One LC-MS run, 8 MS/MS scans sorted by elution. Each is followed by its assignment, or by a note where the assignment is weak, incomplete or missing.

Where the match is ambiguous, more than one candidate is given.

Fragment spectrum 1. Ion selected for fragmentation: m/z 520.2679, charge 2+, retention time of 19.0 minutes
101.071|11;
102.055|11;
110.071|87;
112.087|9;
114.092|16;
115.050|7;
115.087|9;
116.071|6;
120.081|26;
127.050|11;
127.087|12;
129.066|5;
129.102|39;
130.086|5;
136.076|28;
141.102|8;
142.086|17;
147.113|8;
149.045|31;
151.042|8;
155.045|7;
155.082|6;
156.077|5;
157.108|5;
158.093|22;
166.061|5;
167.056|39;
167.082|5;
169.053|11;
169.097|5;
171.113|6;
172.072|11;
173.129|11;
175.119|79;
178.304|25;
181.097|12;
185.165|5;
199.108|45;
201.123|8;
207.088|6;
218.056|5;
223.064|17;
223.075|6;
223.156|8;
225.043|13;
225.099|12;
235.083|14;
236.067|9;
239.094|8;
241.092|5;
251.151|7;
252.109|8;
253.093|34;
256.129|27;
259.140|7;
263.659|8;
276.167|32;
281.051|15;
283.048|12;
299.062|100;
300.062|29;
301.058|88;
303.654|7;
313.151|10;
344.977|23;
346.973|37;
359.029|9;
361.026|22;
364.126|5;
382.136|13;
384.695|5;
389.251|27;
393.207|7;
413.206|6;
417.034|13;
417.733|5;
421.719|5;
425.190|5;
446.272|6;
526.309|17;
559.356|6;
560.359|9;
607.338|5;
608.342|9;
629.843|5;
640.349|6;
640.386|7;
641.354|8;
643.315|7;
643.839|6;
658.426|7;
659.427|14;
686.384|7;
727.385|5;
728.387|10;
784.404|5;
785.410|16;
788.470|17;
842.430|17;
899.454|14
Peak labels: y1+ +R (175.12), y2+ +T (276.17), y3+ +I (389.25), y4+ +H (526.31), y5+ +N (640.35), y6+ +S (727.39), y7+ +G (784.40), b1+ +(fo)-L (142.09), b2+ +G (199.11), b3+ +G (256.13), b4+ +G (313.15), y1-H2O+ (157.11), y1-NH3+ (158.09), y2-NH3+ (259.14), b2-H2O+ (181.10), a1+ (114.09), a2+ (171.11), internal GGG (172.07), Imm-H (110.07), Imm-R-NH3 (112.09)
Candidates, best first:
* (fo)-LGGGSNHITR (confidence 85%)

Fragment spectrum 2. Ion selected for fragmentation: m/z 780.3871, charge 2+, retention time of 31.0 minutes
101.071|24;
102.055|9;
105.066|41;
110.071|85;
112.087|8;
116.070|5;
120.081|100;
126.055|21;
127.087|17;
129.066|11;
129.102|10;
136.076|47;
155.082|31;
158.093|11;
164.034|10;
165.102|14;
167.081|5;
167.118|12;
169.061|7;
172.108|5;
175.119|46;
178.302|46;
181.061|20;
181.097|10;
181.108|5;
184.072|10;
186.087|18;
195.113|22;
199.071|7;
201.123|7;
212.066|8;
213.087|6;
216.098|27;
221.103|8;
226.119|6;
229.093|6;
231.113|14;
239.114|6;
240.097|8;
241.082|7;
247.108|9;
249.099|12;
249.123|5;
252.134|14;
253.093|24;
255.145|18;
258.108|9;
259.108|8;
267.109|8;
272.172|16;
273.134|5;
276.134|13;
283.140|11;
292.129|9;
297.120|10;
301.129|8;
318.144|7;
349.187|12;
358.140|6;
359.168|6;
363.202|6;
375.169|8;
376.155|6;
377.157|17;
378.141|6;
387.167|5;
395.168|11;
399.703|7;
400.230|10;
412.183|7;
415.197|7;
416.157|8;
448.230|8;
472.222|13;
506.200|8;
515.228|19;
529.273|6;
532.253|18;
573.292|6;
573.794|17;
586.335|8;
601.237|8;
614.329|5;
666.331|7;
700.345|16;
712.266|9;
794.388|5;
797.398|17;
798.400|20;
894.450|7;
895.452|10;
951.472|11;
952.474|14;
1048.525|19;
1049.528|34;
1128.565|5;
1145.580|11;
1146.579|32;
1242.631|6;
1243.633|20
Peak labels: y1+ +R (175.12), y4+ +PPM(diox) (532.25), y6+ +PA (700.35), y7+ +P (797.40), y8+ +P (894.45), y9+ +G (951.47), y10+ +P (1048.53), y11+ +P (1145.58), y11++ (573.29), y12+ +P (1242.63), b3+ +YGP (318.14), b4+ +P (415.20), b7+ +PPG (666.33), y1-NH3+ (158.09), y4-NH3+ (515.23), Imm-R-NH3 (112.09), Imm-Y (136.08)
Candidates, best first:
* YGPPPPGPPPAPPM(diox)R (confidence 85%)

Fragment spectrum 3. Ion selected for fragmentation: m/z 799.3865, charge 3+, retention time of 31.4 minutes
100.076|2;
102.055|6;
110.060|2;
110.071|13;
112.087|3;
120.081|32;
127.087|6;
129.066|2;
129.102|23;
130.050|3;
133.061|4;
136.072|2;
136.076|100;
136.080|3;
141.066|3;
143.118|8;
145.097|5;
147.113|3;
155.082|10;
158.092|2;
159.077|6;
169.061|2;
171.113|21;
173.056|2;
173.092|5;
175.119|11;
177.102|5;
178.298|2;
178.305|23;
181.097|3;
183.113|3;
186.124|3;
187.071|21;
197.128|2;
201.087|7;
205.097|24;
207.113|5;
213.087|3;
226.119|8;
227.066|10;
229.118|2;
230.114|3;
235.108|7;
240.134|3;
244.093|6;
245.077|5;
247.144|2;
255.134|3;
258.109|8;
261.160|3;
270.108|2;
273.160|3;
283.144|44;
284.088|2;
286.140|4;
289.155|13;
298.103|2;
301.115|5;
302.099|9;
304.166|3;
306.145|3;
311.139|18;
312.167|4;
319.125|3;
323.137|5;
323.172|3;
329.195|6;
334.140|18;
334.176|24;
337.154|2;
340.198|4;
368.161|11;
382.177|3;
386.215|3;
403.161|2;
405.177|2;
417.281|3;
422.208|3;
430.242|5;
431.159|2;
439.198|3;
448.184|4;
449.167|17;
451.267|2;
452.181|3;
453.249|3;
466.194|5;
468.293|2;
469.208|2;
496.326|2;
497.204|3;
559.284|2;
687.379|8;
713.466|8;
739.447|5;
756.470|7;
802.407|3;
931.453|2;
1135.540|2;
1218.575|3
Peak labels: y1+ +R (175.12), y3+ +PG (329.20), y4+ +T (430.24), y5+ +E (559.28), y6+ +K (687.38), y7+ +D (802.41), y8+ +E (931.45), y10+ +GF (1135.54), b2+ +AT (173.09), y1-NH3+ (158.09), y3-NH3+ (312.17), y4-NH3++ (207.11), y11-CH4SO+ (1218.58), b2-H2O+ (155.08), b3-H2O+ (226.12), a2+ (145.10), Imm-E (102.06), Imm-R-NH3 (112.09), Imm-F (120.08)
Candidates, best first:
* ATAEGEALLKEM(ox)GFEDKETPGR isolated at M+1 (confidence 90%)

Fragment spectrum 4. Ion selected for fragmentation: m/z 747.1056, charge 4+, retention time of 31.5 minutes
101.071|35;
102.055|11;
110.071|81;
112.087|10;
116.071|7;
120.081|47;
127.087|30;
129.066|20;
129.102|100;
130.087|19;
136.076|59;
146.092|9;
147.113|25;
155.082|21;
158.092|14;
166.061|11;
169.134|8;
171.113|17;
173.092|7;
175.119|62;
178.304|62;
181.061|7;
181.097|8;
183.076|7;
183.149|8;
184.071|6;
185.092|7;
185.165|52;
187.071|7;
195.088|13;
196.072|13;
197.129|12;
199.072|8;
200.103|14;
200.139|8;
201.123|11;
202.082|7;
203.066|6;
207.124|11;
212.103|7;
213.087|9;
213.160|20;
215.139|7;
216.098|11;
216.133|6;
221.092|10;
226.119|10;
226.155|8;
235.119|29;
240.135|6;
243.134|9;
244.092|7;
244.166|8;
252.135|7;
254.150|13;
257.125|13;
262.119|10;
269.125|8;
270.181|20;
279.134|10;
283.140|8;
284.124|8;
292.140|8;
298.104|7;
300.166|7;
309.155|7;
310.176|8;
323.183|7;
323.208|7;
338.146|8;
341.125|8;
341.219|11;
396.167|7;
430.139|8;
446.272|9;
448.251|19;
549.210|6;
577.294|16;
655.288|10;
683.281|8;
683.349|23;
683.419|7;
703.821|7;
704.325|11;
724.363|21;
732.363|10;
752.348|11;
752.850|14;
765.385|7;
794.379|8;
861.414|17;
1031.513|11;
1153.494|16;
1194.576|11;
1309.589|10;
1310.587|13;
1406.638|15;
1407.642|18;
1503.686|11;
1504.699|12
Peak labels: y1+ +R (175.12), y4+ +TAT (448.25), y5+ +E (577.29), y6+ +F (724.36), y7+ +H (861.41), y9+ +M(diox)E (1153.49), y11+ +GV (1309.59), y12+ +P (1406.64), y12++ (703.82), y13+ +P (1503.69), y13++ (752.35), b2+ +VL (213.16), b3+ +G (270.18), b4+ +A (341.22), y1-NH3+ (158.09), b4-H2O+ (323.21), a2+ (185.17), internal PPG (252.14), internal PGV (254.15), internal GAQ (257.13), internal ADP (284.12), internal PHG (292.14), internal HGK (323.18), internal M(diox)EH (430.14), internal PGVM(diox)EH (683.28), Imm-Q (101.07), Imm-E (102.06), Imm-H (110.07), Imm-R-NH3 (112.09), Imm-F (120.08), y12++ M+1 (704.33), y13++ M+1 (752.85), y11+ M+1 (1310.59), y12+ M+1 (1407.64), y13+ M+1 (1504.70)
Candidates, best first:
* VLGAQADPHGKFNM(ox)PPGVM(diox)EHFETATR (confidence 35%)
* VLGAQADP(ox)HGKFNMPPGVM(diox)EHFETATR (confidence 5%)

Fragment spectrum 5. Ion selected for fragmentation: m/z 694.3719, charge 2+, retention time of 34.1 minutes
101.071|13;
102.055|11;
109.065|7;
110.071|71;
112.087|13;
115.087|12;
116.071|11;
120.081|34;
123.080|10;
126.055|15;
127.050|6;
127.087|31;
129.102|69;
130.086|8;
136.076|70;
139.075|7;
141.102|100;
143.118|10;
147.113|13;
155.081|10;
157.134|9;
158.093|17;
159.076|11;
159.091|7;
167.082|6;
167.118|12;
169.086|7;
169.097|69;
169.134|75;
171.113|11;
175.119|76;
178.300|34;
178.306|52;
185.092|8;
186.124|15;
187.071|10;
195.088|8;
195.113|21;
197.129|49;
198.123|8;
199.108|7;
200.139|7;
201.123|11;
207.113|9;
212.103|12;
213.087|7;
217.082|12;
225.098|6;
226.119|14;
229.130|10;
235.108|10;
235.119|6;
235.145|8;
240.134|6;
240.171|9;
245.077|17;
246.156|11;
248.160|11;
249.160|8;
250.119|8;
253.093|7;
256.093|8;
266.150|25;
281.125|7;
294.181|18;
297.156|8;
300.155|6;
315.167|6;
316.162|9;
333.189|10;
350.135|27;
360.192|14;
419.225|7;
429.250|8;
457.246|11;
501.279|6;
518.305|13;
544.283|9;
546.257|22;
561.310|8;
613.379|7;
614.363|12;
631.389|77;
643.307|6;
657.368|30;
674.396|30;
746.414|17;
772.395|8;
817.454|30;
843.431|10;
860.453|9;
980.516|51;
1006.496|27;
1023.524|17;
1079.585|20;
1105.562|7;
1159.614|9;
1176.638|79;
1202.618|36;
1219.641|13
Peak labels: y1+ +R (175.12), y2+ +A (246.16), y3+ +S (333.19), y5+ +GK (518.31), y6+ +L (631.39), y7+ +D (746.41), y8+ +A (817.45), y9+ +Y (980.52), y10+ +V (1079.59), y11+ +P (1176.64), b2+ +(carb)-AP (212.10), y1-NH3+ (158.09), y2-NH3+ (229.13), y3-NH3+ (316.16), y5-NH3+ (501.28), y6-H2O+ (613.38), y6-NH3+ (614.36), y11-NH3+ (1159.61), internal PPV (294.18), internal ADL (300.16), internal YAD (350.14), internal PVY (360.19), internal PPVY (457.25), internal PVYAD (546.26), internal PPVYAD (643.31), Imm-R-NH3 (112.09), Imm-Y (136.08)
Candidates, best first:
* (carb)-APPVYADLGKSAR (confidence 75%)

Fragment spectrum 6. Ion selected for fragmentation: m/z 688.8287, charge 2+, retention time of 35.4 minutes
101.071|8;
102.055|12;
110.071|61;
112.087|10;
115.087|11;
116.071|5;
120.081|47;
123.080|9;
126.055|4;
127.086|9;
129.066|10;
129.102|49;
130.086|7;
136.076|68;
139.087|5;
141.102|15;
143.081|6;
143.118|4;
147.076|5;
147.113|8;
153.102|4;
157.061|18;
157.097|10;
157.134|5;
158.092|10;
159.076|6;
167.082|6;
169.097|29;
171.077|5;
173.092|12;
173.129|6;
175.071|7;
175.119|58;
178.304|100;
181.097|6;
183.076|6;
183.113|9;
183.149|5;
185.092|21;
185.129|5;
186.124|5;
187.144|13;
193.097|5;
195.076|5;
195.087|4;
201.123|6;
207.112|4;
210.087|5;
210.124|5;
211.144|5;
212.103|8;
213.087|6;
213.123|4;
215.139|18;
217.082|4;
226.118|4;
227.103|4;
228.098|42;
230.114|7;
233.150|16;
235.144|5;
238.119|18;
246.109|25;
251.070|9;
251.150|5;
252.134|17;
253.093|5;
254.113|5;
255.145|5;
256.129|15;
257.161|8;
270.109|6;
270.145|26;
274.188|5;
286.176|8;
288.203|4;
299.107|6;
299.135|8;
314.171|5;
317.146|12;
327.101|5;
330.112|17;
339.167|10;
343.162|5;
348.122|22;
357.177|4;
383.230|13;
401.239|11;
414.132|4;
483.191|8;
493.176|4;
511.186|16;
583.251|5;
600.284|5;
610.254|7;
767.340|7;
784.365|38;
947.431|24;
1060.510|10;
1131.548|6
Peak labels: y1+ +R (175.12), y2+ +V (274.19), y4+ +M(diox)Y (600.28), y6+ +PS (784.37), y7+ +Y (947.43), y8+ +L (1060.51), y9+ +A (1131.55), b2+ +SS (175.07), b3+ +A (246.11), b4+ +A (317.15), y1-NH3+ (158.09), y2-NH3+ (257.16), y4-NH3+ (583.25), y6-NH3+ (767.34), b2-H2O+ (157.06), b3-H2O+ (228.10), b4-H2O+ (299.14), a2+ (147.08), internal SAA-H2O (212.10), internal SAA (230.11), internal PSM(diox)-H2O (330.11), internal PSM(diox) (348.12), internal SM(diox)Y (414.13), internal YPSM(diox) (511.19), internal PSM(diox)YV (610.25), Imm-R-NH3 (112.09), Imm-Y (136.08)
Candidates, best first:
* SSAALYPSM(diox)YVR (confidence 85%)

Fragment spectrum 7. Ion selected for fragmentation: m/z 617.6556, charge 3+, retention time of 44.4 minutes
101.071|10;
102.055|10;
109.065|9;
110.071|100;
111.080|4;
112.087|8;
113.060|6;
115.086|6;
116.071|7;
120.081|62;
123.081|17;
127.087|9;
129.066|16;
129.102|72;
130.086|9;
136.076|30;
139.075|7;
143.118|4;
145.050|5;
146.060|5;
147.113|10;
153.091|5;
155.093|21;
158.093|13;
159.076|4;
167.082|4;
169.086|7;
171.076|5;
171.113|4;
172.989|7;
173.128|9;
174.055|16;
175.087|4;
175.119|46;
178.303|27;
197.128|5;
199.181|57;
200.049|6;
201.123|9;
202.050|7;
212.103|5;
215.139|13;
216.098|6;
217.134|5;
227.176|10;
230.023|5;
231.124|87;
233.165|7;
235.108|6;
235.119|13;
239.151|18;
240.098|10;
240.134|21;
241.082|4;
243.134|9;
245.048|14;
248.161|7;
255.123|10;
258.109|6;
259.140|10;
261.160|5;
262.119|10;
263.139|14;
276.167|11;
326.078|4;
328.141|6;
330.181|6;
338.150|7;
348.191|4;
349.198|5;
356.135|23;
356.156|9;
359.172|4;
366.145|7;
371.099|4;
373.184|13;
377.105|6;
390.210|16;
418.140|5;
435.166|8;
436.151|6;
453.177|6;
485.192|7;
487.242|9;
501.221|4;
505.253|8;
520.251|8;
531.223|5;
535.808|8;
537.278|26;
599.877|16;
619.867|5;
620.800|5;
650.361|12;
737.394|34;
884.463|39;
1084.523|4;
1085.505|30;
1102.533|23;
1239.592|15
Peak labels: y1+ +R (175.12), y2+ +T (276.17), y3+ +N (390.21), y4+ +F (537.28), y5+ +L (650.36), y6+ +S (737.39), y7+ +F (884.46), y8+ +W(diox) (1102.53), y9+ +H (1239.59), b2+ +LL (227.18), y1-NH3+ (158.09), y2-NH3+ (259.14), y3-NH3+ (373.18), y4-NH3+ (520.25), y8-H2O+ (1084.52), y8-NH3+ (1085.51), a2+ (199.18), internal FSL-H2O (330.18), internal FSL (348.19), internal W(diox)FS-H2O (435.17), internal W(diox)FS (453.18), Imm-Q (101.07), Imm-E (102.06), Imm-H (110.07), Imm-R-NH3 (112.09), Imm-F (120.08)
Candidates, best first:
* LLEQKHW(diox)FSLFNTR (confidence 90%)

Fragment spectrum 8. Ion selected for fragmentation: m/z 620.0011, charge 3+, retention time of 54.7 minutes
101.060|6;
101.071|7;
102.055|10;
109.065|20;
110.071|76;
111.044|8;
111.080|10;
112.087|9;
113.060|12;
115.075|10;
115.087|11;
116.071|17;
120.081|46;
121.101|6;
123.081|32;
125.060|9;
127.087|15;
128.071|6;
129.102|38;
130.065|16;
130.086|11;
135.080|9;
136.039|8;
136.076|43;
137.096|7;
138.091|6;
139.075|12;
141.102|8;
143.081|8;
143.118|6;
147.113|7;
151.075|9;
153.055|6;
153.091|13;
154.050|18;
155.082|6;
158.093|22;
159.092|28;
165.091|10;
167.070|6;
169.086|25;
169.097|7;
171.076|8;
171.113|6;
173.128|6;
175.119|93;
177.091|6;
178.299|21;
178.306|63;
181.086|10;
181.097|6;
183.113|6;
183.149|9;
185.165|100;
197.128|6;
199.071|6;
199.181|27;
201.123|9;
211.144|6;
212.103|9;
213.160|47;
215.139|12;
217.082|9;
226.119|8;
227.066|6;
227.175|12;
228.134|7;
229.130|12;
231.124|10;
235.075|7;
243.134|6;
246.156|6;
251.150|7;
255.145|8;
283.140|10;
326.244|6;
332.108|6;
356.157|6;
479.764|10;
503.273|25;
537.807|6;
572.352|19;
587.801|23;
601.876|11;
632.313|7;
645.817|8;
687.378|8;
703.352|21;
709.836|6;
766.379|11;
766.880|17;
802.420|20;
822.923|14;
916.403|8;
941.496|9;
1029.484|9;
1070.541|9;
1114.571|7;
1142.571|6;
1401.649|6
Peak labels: y1+ +R (175.12), y2+ +A (246.16), y4+ +WA (503.27), y5+ +E (632.31), y6+ +A (703.35), y7+ +V (802.42), y8++ +R (479.76), y10++ +SE (587.80), y12++ +ED (709.84), y13++ +L (766.38), y14++ +I (822.92), b2+ +LV (213.16), b3+ +I (326.24), y1-NH3+ (158.09), y2-NH3+ (229.13), y8-NH3+ (941.50), y9-NH3+ (1070.54), y12-NH3+ (1401.65), a2+ (185.17), internal EDS (332.11), Imm-E (102.06), Imm-R-NH3 (112.09), Imm-W (159.09), y13++ M+1 (766.88)
Candidates, best first:
* LVILEDSERVAEWAAR isolated at M+1 (confidence 99%)

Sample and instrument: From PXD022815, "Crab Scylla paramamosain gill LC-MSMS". Origin (species): Scylla paramamosain. The peptides come from proteins digested with trypsin. How were the spectra acquired? On Orbitrap Fusion Lumos, using HCD.